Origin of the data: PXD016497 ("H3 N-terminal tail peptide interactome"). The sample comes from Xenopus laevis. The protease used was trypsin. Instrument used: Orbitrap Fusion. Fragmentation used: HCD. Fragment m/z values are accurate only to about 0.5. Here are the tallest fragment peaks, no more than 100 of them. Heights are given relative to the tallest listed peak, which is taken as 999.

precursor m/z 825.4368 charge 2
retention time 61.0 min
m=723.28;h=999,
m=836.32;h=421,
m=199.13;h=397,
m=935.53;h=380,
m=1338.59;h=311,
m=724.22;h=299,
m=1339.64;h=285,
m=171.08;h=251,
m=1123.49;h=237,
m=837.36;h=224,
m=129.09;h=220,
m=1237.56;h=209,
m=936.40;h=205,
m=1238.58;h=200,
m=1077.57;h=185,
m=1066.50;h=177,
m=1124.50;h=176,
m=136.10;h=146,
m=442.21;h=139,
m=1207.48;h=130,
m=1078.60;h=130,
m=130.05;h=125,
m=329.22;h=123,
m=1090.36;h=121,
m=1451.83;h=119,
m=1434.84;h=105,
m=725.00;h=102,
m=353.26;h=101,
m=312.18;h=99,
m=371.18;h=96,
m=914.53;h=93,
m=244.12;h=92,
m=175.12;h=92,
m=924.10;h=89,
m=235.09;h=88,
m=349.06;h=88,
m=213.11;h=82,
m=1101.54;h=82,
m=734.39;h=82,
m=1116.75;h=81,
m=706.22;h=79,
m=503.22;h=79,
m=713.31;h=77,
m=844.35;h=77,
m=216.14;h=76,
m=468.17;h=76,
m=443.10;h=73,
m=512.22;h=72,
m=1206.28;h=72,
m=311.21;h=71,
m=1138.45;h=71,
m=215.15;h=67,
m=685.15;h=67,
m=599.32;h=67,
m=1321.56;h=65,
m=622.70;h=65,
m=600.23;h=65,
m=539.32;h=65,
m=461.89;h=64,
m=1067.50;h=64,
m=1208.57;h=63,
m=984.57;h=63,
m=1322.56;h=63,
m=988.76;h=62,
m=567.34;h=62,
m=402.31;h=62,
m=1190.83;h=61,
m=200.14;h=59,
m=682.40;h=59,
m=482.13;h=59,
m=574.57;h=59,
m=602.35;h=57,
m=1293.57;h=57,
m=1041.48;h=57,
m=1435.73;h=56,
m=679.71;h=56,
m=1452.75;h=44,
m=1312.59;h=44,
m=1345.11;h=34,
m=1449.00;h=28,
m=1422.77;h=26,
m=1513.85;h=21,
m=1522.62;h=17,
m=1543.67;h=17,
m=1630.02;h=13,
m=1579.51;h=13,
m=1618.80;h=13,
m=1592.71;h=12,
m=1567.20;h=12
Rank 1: VVITNGMVIPNYSSR [near certain]
PTMs: none
Calculated monoisotopic mass: 1648.8607 Da
Explained intensity: 59%
Bond coverage: 11 of 14
Neutral mass: 1648.859 Da
Order not shown by the fragments: P10-N11
Fragment ions: 136.10 is Y immonium | 171.08 is a2 | 175.12 is y1 | 199.13 is b2 | 244.12 is y2-H2O | 312.18 is b3 | 349.06 is y3 | 468.17 is y8^2 | 512.22 is y4 | 567.34 is b6-NH3 | 706.22 is y6-NH3 | 723.28 is y6 | 724.22 is y6 M+1 | 836.32 is y7 | 837.36 is y7 M+1 | 935.53 is y8 | 936.40 is y8 M+1 | 1066.50 is y9 | 1067.50 is y9 M+1 | 1123.49 is y10 | 1124.50 is y10 M+1 | 1138.45 is b11 | 1237.56 is y11 | 1238.58 is y11 M+1 | 1321.56 is y12-NH3 | 1322.56 is y12-NH3 M+1 | 1338.59 is y12 | 1339.64 is y12 M+1 | 1451.83 is y13 | 1452.75 is y13 M+1